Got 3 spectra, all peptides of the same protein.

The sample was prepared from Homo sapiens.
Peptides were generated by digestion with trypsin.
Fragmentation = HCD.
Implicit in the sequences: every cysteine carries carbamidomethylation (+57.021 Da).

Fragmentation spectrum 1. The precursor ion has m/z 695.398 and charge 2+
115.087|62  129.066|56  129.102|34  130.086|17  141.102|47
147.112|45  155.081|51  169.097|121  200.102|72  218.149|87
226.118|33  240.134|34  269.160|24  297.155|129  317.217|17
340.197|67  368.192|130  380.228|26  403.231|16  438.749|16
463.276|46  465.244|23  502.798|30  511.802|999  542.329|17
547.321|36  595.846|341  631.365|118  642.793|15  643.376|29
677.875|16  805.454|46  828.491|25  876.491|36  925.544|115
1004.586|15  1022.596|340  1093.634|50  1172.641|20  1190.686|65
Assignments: b2 129.07 | y1-H2O 129.10 | y1-NH3 130.09 | int. AP-CO 141.10 | y1 147.11 | int. PG 155.08 | int. AP 169.10 | b3 200.10 | y2 218.15 | int. GPA 226.12 | int. AAP 240.13 | a4 269.16 | b4 297.16 | y3 317.22 | a5 340.20 | b5 368.19 | int. PPGK 380.23 | y10²⁺ 463.28 | b6 465.24 | y11-H2O²⁺ 502.80 | y11²⁺ 511.80 | y6 542.33 | y12²⁺ 547.32 | y13²⁺ 595.85 | y14²⁺ 631.37 | y7 643.38 | y9 828.49 | y10 925.54 | y11-H2O 1004.59 | y11 1022.60 | y12 1093.63 | b14 1172.64 | y13 1190.69
Best match: GAAPAPPGKTGPAVAK (confident)

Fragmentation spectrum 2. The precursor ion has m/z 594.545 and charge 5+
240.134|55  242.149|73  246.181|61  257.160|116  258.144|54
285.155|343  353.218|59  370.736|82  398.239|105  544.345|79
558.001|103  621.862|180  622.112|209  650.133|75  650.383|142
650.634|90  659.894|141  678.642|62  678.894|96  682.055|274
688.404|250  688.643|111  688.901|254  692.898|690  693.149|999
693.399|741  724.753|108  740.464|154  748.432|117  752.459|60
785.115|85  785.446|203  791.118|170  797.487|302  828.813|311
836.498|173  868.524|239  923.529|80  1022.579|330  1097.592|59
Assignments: b3-H2O 240.13 | int. LQ 242.15 | y2 246.18 | int. QK 257.16 | b3 258.14 | int. LGN 285.16 | y7²⁺ 370.74 | int. LGNI 398.24 | y5 544.35 | y17³⁺ 558.00 | y13²⁺ 659.89 | y21³⁺ 682.06 | y14²⁺ 688.40 | y14²⁺ iso1 688.90 | y7 740.46 | y23³⁺ 748.43 | y15²⁺ 752.46 | y24³⁺ 791.12 | y8 797.49 | y25³⁺ 828.81 | y17²⁺ 836.50 | y9 868.52 | y19²⁺ 923.53 | y21²⁺ 1022.58
Best match: SLGNILQAKPTSSPAKGPPQKAGPVAVQVK (confident)

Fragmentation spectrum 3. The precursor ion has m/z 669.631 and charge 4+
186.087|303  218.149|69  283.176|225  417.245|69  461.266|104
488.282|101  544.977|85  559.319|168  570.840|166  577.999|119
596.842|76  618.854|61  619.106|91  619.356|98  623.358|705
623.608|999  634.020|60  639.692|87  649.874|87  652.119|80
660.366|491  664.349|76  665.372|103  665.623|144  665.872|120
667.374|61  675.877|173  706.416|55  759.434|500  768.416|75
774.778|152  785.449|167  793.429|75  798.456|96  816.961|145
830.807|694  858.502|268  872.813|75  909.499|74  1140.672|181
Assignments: b2 186.09 | y2 218.15 | int. PGK 283.18 | y4 417.25 | y5 488.28 | y6 559.32 | y12²⁺ 570.84 | y20³⁺ 619.36 | y27⁴⁺ 623.36 | y27⁴⁺ iso1 623.61 | b21³⁺ 639.69 | y14²⁺ 649.87 | y7 660.37 | parent-NH3⁴⁺ 665.37 | parent-NH3⁴⁺ iso1 665.62 | parent-NH3⁴⁺ iso2 665.87 | y15²⁺ 706.42 | y8 759.43 | b17²⁺ 768.42 | y25³⁺ 774.78 | y17²⁺ 785.45 | y26³⁺ 798.46 | y27³⁺ 830.81 | y9 858.50 | b20²⁺ 909.50 | y12 1140.67
Best match: ANPAAARAPSAKGTISAPGKVVTAAAQAK (confident)

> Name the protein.
Treacle protein (TCOF1, Q13428).

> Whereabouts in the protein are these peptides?
GAAPAPPGKTGPAVAK (385-400), SLGNILQAKPTSSPAKGPPQKAGPVAVQVK (571-600), ANPAAARAPSAKGTISAPGKVVTAAAQAK (792-820).

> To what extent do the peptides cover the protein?
The covered part amounts to 75 of 1488 residues (5%).